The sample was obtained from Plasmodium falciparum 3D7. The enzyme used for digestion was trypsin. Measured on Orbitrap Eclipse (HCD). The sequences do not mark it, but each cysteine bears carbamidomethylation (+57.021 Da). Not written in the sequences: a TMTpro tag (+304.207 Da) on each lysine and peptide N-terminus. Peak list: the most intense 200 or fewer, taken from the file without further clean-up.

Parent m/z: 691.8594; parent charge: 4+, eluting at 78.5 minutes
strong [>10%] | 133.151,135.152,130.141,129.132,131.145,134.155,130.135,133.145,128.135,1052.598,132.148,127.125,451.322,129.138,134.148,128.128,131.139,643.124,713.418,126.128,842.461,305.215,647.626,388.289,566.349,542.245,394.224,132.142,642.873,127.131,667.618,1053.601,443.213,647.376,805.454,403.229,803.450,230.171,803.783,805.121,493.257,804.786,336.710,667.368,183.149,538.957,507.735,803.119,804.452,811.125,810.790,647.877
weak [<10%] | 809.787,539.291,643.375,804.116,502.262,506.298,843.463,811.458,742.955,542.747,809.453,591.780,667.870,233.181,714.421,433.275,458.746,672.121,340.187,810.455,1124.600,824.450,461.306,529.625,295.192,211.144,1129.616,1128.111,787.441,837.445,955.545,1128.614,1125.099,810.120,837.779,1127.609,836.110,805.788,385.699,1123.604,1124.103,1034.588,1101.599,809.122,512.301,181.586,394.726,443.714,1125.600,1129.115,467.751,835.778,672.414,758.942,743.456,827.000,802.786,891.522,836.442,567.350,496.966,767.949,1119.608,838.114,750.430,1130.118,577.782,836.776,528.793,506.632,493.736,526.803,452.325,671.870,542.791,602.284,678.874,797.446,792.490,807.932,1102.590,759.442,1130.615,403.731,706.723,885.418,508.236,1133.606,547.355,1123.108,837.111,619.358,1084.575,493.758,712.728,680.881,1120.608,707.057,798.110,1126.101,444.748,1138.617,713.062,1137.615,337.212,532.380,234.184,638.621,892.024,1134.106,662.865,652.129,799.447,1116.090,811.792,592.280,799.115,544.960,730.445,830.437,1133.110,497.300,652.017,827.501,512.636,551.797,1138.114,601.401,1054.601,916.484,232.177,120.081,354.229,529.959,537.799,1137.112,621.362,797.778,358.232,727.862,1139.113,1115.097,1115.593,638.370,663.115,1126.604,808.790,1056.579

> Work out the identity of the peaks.
451.322: y1, 566.349: y2, 713.418: y3, 842.461: y4, 955.545: y5, 1052.598: y6, 526.803: y6^2, 742.955: y7^2, 792.490: y8^2, 433.275: b1, 295.192: b2^2, 385.699: b3^2, 885.418: b4, 443.213: b4^2, 507.735: b5^2, 824.450: y4-H2O, 1034.588: y6-H2O, 827.000: y9-H3PO4^2, 891.522: y10-H3PO4^2, 672.414: b3-H3PO4, 336.710: b3-H3PO4^2, 787.441: b4-H3PO4, 394.224: b4-H3PO4^2, 916.484: b5-H3PO4, 458.746: b5-H3PO4^2, 542.245: b6-H3PO4^2, 591.780: b7-H3PO4^2, 807.932: b8-H3PO4^2, 667.368: precursor-H3PO4^4, 183.149: int. PI-CO, 211.144: int. PI, 340.187: int. PIE, 532.380: int. VK, 602.284: int. PIEFD, 120.081: imm. F, 305.215: intact tag, 126.128: reporter ion, 127.125: reporter ion, 127.131: reporter ion, 128.128: reporter ion, 128.135: reporter ion, 129.132: reporter ion, 129.138: reporter ion, 130.135: reporter ion, 130.141: reporter ion, 131.139: reporter ion, 131.145: reporter ion, 132.142: reporter ion, 132.148: reporter ion, 133.145: reporter ion, 133.151: reporter ion, 134.148: reporter ion, 134.155: reporter ion, 135.152: reporter ion, 337.212: b3-H3PO4^2+i, 394.726: b4-H3PO4^2+i, 443.714: b4^2+i, 452.325: y1+i, 508.236: b5^2+i, 542.747: b6-H3PO4^2+i, 567.350: y2+i, 592.280: b7-H3PO4^2+i, 667.618: precursor-H3PO4^4+i, 667.870: precursor-H3PO4^4+2i, 714.421: y3+i, 743.456: y7^2+i, 827.501: y9-H3PO4^2+i, 843.463: y4+i, 892.024: y10-H3PO4^2+i, 1053.601: y6+i, 1054.601: y6+2i

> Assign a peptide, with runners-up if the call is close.
QRT[+79.9663]DES[+79.9663]VKPIEFDK (prob. 0.99)

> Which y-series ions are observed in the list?
y1, y2, y3, y4, y5, y6, y7 and y8.

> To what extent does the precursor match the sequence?
The deviation from the calculated m/z of 691.8590 is +0.6 ppm.

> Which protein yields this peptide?
E1 ubiquitin-activating enzyme (PF3D7_1225800, Q8I5F9), residues 11 to 24.